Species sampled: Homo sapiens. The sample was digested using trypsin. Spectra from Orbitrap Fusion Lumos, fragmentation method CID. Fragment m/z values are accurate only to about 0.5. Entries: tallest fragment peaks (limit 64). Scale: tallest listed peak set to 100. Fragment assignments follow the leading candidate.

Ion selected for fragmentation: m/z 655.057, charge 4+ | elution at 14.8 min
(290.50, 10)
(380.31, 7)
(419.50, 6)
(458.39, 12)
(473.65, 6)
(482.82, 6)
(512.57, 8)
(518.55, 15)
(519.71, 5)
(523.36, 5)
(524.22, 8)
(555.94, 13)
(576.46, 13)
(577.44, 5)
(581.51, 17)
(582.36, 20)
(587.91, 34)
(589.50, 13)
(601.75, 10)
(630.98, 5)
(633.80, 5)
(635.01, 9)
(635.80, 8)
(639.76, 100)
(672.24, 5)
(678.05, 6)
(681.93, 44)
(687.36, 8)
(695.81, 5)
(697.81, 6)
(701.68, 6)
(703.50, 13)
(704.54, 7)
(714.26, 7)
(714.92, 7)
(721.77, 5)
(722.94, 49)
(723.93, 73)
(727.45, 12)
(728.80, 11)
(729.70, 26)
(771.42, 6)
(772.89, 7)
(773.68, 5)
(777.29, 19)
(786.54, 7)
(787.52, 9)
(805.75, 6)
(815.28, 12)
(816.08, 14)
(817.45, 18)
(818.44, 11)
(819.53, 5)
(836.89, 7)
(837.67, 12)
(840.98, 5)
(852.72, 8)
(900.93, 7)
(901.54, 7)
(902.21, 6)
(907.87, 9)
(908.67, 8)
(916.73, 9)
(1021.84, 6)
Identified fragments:
y2	290.50
y3	419.50
y4	518.55
y5	589.50
y6	703.50
y7	817.45
y10++	581.51
y13++	722.94
y15++	852.72
y16++	916.73
y18++	1021.84
y19+++	727.45
b5	576.46
b7	786.54
y4 isotope	519.71
b5 isotope	577.44
y6 isotope	704.54
y7 isotope	818.44
Best hit: PGM(+15.99)HHPIQMKPADSEKNNAVEDR (likely); or PGMHHPIQM(+15.99)KPADSEKNNAVEDR (unlikely)
The fragments leave the site open.
Observed mass: 2616.199 Da